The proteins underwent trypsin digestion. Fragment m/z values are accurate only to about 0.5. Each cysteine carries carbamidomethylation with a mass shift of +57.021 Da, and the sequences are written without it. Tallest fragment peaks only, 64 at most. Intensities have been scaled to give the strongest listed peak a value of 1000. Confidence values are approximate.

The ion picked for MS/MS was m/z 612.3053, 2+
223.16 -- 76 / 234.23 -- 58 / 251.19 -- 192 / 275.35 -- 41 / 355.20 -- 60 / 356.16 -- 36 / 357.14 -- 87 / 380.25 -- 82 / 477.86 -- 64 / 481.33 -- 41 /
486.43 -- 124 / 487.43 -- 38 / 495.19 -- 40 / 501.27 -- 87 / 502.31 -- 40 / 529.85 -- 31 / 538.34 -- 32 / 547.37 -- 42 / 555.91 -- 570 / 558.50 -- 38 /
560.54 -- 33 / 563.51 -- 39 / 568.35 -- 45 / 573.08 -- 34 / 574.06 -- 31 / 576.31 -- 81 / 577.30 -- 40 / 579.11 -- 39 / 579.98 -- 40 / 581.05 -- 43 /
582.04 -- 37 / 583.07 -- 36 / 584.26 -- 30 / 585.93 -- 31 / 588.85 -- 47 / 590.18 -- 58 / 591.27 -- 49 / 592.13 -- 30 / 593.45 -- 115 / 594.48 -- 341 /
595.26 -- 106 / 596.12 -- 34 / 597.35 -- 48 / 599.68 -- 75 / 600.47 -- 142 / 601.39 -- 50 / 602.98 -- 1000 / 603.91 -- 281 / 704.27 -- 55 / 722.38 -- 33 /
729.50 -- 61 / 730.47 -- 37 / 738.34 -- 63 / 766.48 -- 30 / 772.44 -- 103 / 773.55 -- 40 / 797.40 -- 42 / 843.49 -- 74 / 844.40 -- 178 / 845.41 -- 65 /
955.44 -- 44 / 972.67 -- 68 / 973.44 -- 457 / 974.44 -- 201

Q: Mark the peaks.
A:
a(2)	223.16
b(2)	251.19
b(3)	380.25
y(4)	486.43
b(4)	495.19
y(9)++	555.91
y(5)	600.47
y(5) iso1	601.39
precursor-H2O++	602.98
y(6)	729.50
y(6) iso1	730.47
b(6)	738.34
y(7)	844.40
y(7) iso1	845.41
y(8)-H2O	955.44
y(8)	973.44
y(8) iso1	974.44

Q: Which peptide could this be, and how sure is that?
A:
1) IHEDENPTLR (prob. 99%)

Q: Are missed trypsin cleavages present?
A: The peptide contains none.